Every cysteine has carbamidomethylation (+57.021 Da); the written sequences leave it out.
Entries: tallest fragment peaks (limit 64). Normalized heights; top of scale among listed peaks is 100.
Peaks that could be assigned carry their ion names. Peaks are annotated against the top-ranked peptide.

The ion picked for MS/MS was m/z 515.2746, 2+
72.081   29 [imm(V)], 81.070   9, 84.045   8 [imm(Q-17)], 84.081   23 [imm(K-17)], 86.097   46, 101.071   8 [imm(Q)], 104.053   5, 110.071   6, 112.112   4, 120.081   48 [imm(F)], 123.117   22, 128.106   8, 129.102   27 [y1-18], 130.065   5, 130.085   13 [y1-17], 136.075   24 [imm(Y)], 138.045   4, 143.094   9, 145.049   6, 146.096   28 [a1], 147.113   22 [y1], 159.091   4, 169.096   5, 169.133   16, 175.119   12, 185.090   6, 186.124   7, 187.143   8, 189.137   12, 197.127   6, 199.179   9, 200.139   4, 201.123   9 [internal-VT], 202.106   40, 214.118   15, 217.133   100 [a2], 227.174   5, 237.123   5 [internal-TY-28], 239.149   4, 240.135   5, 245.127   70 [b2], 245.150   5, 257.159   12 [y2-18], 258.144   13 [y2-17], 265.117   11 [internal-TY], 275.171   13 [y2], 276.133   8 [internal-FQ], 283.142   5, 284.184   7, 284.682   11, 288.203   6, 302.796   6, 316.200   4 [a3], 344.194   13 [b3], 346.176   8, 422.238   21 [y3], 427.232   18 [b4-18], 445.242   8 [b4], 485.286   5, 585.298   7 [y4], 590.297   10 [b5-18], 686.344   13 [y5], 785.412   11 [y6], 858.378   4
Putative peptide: (+26)-FAVTYFQK - fairly confident
Calculated monoisotopic mass: 1028.5331 Da | Intensity explained: 63% | Backbone bonds with an ion: 6 of 7 | Protein match: Unconventional myosin-VIIb (Myo7b, Q99MZ6) | Taxon: Mus musculus | Observed mass: 1028.535 Da

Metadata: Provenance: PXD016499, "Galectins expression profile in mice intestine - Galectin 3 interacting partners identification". Sample: Mus musculus. Experimental condition: strain: C57BL/6; material: jejunum enterocytes. The protein sample was treated with trypsin for digestion. Fragmentation type: HCD.